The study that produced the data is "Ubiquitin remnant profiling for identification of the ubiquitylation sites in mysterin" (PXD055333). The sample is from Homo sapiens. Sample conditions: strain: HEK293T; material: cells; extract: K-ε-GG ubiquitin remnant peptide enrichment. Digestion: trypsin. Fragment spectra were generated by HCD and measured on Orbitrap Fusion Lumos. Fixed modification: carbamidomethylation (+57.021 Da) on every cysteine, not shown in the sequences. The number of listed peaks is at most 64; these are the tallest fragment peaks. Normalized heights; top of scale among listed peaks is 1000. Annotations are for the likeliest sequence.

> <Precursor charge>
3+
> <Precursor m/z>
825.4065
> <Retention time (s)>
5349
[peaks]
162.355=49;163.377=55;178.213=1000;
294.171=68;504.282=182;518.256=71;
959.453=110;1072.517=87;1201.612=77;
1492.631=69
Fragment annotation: 504.282 is y4; 959.453 is b8; 1072.517 is b9
Putative peptide: LLDSESQWLENGAEEGIVK[GG]SGV
Chance of being right: 60%
Neutral mass: 2473.198 Da